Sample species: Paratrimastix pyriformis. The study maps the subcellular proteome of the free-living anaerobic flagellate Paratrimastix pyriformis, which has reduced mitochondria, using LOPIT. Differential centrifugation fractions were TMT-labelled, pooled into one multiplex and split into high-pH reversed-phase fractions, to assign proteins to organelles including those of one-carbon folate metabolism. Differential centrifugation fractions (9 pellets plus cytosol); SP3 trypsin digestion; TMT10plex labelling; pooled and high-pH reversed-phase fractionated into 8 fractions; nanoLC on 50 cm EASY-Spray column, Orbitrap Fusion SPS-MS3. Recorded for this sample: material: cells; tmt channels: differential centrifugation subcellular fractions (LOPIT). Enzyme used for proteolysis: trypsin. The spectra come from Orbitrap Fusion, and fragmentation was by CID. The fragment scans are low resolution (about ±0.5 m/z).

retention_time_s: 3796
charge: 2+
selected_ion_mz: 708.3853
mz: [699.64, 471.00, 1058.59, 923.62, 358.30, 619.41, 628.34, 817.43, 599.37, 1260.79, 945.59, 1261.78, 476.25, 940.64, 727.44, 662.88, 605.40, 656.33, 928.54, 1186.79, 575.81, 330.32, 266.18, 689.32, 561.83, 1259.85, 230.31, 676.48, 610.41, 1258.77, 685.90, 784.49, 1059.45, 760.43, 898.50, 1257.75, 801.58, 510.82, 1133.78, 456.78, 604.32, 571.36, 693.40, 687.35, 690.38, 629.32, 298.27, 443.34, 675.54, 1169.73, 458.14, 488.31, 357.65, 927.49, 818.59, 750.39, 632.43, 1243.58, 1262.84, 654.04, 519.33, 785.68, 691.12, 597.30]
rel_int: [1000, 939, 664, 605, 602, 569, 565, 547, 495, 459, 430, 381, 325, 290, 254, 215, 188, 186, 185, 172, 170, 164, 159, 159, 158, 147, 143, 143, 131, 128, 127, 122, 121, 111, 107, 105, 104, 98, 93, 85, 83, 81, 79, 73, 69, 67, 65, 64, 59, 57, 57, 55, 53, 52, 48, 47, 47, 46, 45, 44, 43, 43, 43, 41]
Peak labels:
  699.64 precursor-H2O²⁺
  471.00 b7²⁺
  1058.59 y10
  358.30 b1
  619.41 b10²⁺
  817.43 y8
  599.37 b3
  945.59 y9
  476.25 y4
  940.64 b7
  727.44 b5
  656.33 b4
  928.54 y9-NH3
  330.32 a1
  266.18 y2
  689.32 y6
  784.49 b6
  1059.45 y10 M+1
  760.43 y7
  1133.78 b9-NH3
  571.36 a3
  690.38 y6 M+1
  443.34 a2
  458.14 y4-H2O
  927.49 y9-H2O
  818.59 y8 M+1
  632.43 y5
  519.33 b8²⁺
  785.68 b6 M+1
Match: [+229.1629]-QLQGAGRPLSC[+57.0215]
Est. probability: 0.99
Mods: a TMT 6/10/11-plex tag on the N-terminus and carbamidomethylation on C11
Elemental formula: C56[13C]4H103N18[15N]O18S
Calculated monoisotopic mass: 1414.7554 Da
Mass error: +0.5 ppm
Bonds covered: 10 of 10
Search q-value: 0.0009
Source protein: Ribosome production factor 1 (PAPYR_6219, A0ABQ8UI52)
Location: 887-897
Protein's organism: Paratrimastix pyriformis
Precursor neutral mass: 1414.756 Da
Termini: one end was not made by the enzyme